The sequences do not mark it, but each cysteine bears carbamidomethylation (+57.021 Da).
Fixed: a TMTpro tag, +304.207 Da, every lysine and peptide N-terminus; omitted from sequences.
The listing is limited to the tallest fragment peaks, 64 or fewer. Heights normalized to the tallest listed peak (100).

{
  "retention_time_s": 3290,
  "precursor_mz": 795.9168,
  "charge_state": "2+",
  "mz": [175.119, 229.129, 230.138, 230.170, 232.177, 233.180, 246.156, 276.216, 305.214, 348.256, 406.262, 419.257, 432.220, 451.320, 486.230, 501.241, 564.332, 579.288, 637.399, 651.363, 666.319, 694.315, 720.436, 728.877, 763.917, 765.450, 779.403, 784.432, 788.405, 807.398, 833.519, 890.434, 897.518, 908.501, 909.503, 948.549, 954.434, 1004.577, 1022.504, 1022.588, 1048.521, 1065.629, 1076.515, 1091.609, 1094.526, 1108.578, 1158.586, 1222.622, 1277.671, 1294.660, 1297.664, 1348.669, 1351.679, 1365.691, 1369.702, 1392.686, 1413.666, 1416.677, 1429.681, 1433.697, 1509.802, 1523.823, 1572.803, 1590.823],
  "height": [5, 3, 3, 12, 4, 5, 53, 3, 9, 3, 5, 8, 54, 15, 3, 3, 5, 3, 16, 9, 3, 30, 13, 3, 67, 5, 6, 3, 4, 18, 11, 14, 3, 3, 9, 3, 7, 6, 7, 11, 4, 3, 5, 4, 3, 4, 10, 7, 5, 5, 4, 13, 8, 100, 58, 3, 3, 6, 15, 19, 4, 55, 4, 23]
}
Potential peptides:
- NCDLM(ox)WK	probable, 90%
Modifications: oxidation on M5
Calculated monoisotopic mass: 1589.8191 Da
Intensity explained: 32%
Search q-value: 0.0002
Protein: Dihydropteridine reductase (Qdpr, P11348)
Species: Rattus norvegicus
Measured neutral mass: 1589.819 Da
Order taken from the database: none
Assignments: 305.214 [tag ion]; 419.257 [b1]; 451.320 [y1]; 579.288 [b2]; 637.399 [y2]; 666.319 [a3]; 694.315 [b3]; 720.436 [y3-CH4SO]; 763.917 [precursor-CH4SO^2]; 779.403 [a4]; 784.432 [y3]; 807.398 [b4]; 833.519 [y4-CH4SO]; 890.434 [b5-CH4SO]; 897.518 [y4]; 948.549 [y5-CH4SO]; 954.434 [b5]; 1076.515 [b6-CH4SO]; 1108.578 [y6-CH4SO]; 1590.823 [precursor]

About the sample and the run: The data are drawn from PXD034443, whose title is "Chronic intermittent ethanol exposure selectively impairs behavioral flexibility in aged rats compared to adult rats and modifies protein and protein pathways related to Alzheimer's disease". Source species: Rattus norvegicus. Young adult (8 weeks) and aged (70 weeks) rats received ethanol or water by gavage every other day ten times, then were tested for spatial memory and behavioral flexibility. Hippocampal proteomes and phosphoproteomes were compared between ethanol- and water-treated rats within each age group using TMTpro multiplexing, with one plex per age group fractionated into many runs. The digest was prepared with trypsin. For these measurements the instrument was Q Exactive HF.